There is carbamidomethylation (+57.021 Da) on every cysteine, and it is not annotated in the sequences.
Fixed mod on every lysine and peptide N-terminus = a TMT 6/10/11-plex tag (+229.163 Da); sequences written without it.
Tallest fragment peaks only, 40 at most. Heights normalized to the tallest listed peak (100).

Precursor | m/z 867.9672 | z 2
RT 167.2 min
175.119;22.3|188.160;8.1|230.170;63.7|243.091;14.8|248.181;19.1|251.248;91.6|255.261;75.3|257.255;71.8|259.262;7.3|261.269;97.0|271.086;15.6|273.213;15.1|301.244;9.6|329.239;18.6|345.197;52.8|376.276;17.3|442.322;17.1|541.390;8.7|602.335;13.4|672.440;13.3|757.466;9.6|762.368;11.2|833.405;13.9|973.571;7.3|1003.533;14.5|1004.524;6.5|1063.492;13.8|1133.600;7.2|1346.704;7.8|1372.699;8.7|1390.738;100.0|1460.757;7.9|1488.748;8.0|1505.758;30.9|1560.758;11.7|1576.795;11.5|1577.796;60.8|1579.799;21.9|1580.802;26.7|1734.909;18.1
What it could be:
- N[Deamidated]GSICATELGTLLR - fairly high
Modified residues: deamidation on N1; Elemental formula: C70[13C]4H128N19[15N]O25S; Monoisotopic mass: 1733.9185 Da; Share of listed intensity explained: 30%; Bonds covered: 6 of 13; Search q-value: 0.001; Protein match: Calmodulin (MGAL_10B073300, A0A8B6DUX9); Species: Mytilus galloprovincialis; Neutral mass: 1733.920 Da; Order not fixed by the main ion series: G2-I4, T7-E8, L9-L13
Assignments:
175.119;22.3 <y1>|188.160;8.1 <?>|230.170;63.7 <intact tag>|243.091;14.8 <?>|248.181;19.1 <?>|251.248;91.6 <?>|255.261;75.3 <?>|257.255;71.8 <?>|259.262;7.3 <?>|261.269;97.0 <?>|271.086;15.6 <?>|273.213;15.1 <?>|301.244;9.6 <?>|329.239;18.6 <?>|345.197;52.8 <b1>|376.276;17.3 <?>|442.322;17.1 <?>|541.390;8.7 <?>|602.335;13.4 <b4>|672.440;13.3 <y6>|757.466;9.6 <?>|762.368;11.2 <b5>|833.405;13.9 <b6>|973.571;7.3 <y9>|1003.533;14.5 <?>|1004.524;6.5 <?>|1063.492;13.8 <b8>|1133.600;7.2 <y10>|1346.704;7.8 <?>|1372.699;8.7 <?>|1390.738;100.0 <y13>|1460.757;7.9 <?>|1488.748;8.0 <?>|1505.758;30.9 <?>|1560.758;11.7 <?>|1576.795;11.5 <?>|1577.796;60.8 <?>|1579.799;21.9 <?>|1580.802;26.7 <?>|1734.909;18.1 <?>

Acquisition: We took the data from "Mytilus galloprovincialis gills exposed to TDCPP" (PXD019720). The sample analysed here came from Mytilus galloprovincialis. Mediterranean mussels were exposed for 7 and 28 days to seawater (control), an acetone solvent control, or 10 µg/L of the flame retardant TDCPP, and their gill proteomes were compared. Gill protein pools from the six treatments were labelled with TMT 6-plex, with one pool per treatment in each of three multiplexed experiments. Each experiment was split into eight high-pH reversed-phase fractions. Sample details: run type: fraction series; material: gills; mixed conditions: control, solvent control (acetone) and TDCPP 10 µg/L at 7 and 28 days; extract: high pH reversed-phase peptide fraction; fraction: fraction 4. Protein cleavage by trypsin. The mass spectrometer was LTQ Orbitrap Elite.